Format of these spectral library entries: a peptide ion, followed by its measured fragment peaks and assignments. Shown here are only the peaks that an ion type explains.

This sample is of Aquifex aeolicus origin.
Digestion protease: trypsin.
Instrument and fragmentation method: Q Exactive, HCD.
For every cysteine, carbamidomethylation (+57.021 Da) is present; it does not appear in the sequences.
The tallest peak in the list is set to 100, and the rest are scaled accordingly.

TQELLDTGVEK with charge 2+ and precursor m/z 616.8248
pk 212.103 24 (b2-H2O)
pk 230.113 81 (b2)
pk 258.146 33 (y2-H2O)
pk 359.156 36 (b3)
pk 432.245 20 (y4)
pk 533.294 51 (y5)
pk 648.322 55 (y6)
pk 761.400 60 (y7)
pk 874.487 36 (y8)
pk 985.516 22 (y9-H2O)
pk 1003.534 100 (y9)
Match probability: 0.99

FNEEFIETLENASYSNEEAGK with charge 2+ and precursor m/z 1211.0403
pk 204.134 22 (y2)
pk 244.092 19 (int(NE))
pk 259.093 14 (int(EE))
pk 262.118 43 (b2)
pk 275.171 35 (y3)
pk 277.119 10 (int(EF))
pk 373.135 29 (int(NEE))
pk 388.149 10 (int(EEF-H2O))
pk 391.162 36 (b3)
pk 404.216 23 (y4)
pk 406.160 19 (int(EEF))
pk 502.193 12 (b4-H2O)
pk 503.178 34 (b4-NH3)
pk 519.244 9 (int(EEFI))
pk 520.203 68 (b4)
pk 533.255 14 (y5)
pk 639.279 16 (a5)
pk 647.302 23 (y6)
pk 649.258 9 (b5-H2O)
pk 650.246 18 (b5-NH3)
pk 667.272 34 (b5)
pk 734.332 73 (y7)
pk 762.343 15 (b6-H2O)
pk 763.333 16 (b6-NH3)
pk 780.358 19 (b6)
pk 892.367 8 (b7-NH3)
pk 897.397 43 (y8)
pk 909.401 9 (b7)
pk 984.426 86 (y9)
pk 992.442 11 (b8-H2O)
pk 1055.460 44 (y10)
pk 1105.515 9 (b9-H2O)
pk 1106.501 13 (b9-NH3)
pk 1169.507 66 (y11)
pk 1280.531 15 (y12-H2O)
pk 1298.548 94 (y12)
pk 1411.634 59 (y13)
pk 1494.662 13 (y14-H2O)
pk 1495.647 13 (y14-NH3)
pk 1512.681 85 (y14)
pk 1641.728 100 (y15)
pk 1754.809 46 (y16)
pk 2030.921 10 (y18)
Match probability: 0.99